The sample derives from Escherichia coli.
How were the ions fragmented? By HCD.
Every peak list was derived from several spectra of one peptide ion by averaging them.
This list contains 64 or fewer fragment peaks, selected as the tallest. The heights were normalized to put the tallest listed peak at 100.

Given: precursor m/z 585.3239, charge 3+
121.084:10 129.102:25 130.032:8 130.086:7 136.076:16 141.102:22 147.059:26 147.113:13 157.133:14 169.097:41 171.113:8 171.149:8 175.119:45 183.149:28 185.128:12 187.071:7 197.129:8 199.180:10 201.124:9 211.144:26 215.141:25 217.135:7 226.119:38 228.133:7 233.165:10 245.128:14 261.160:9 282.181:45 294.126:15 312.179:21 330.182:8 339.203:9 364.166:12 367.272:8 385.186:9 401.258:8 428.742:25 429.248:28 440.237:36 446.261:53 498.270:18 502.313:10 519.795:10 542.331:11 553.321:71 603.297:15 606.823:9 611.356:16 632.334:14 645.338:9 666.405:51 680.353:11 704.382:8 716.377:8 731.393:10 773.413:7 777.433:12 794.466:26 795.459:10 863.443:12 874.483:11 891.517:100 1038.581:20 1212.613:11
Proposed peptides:
  LPALFC[+71.0371]FPQILQHR	99%
Calculated monoisotopic mass: 1752.9498 Da; Protein's organism: Escherichia coli; Order not shown by the fragments: L1-P2
Ion assignments: 175.12 = y1 +R | 312.18 = y2 +H | 440.24 = y3 +Q | 553.32 = y4 +L | 666.41 = y5 +I | 794.47 = y6 +Q | 891.52 = y7 +P | 446.26 = y7++ | 1038.58 = y8 +F | 519.80 = y8++ | 606.82 = y9++ +C[+71.0371] | 680.35 = y10++ +F | 211.14 = b2 +LP | 282.18 = b3 +A | 542.33 = b5 +LF | 716.38 = b6 +C[+71.0371] | 863.44 = b7 +F | 777.43 = y6-NH3 | 874.48 = y7-NH3 | 183.15 = a2 | 141.10 = int PA-CO | 157.13 = int AL-CO | 169.10 = int PA | 185.13 = int AL | 217.14 = int FP-CO | 226.12 = int PQ | 233.17 = int LF-CO | 245.13 = int FP | 261.16 = int LF | 339.20 = int PQI | 429.25 = int PALF | 603.30 = int PALFC[+71.0371] | 795.46 = y6 13C